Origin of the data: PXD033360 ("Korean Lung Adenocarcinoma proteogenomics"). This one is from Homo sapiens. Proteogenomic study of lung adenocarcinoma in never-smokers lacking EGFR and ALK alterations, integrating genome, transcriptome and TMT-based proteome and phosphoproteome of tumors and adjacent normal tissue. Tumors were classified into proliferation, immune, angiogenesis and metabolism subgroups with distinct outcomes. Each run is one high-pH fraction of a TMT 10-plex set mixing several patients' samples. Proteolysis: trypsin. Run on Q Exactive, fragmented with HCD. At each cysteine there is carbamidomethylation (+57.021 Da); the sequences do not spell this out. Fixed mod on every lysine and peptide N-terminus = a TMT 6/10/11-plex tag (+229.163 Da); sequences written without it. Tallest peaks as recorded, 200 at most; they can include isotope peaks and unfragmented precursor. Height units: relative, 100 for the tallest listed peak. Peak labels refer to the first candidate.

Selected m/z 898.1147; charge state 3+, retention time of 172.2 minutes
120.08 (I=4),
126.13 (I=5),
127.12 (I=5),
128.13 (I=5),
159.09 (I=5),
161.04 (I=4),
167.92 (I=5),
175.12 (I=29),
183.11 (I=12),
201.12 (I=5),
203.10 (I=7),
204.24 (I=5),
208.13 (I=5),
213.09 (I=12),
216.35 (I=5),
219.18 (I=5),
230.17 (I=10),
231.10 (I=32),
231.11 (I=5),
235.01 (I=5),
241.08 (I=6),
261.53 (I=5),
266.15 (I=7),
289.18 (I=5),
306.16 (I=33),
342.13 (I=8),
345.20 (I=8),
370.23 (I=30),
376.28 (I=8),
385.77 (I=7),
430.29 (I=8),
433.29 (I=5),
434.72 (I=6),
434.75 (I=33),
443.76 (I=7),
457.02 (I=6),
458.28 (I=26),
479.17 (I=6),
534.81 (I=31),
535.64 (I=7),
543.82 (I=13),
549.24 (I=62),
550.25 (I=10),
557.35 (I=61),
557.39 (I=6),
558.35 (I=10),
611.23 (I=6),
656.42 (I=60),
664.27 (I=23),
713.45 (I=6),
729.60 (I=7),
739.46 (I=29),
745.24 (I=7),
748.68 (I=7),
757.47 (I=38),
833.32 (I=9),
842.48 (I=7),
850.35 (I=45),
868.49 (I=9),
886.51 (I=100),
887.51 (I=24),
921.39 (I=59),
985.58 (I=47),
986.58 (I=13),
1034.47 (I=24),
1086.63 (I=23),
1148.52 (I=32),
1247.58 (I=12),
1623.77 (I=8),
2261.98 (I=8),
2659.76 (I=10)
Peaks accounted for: tag reporter = 126.13; tag reporter = 127.12; tag reporter = 128.13; Imm-W = 159.09; y1 = 175.12; int. VT-H2O = 183.11; int. VT = 201.12; int. TE-CO = 203.10; int. TE-H2O = 213.09; tag ion = 230.17; int. TE = 231.10; y2 = 306.16; b1 = 345.20; a2 = 430.29; b2 = 458.28; y4 = 549.24; y4 iso1 = 550.25; b3 = 557.35; b3 iso1 = 558.35; b4 = 656.42; y5 = 664.27; b5-H2O = 739.46; b5 = 757.47; y6-NH3 = 833.32; y6 = 850.35; b6-H2O = 868.49; b6 = 886.51; b6 iso1 = 887.51; y7 = 921.39; b7 = 985.58; b7 iso1 = 986.58; y8 = 1034.47; b8 = 1086.63; y9 = 1148.52; y10 = 1247.58
Likeliest peptide: DLVVTEVTEETVNLAWDNEMR
Confidence: high, 99%
Mods: only the fixed ones
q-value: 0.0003
Source protein: Tenascin (TNC, P24821)
Residues: 628-648
Species: Homo sapiens
Residues the ladder does not order: E9-T11, N18-E19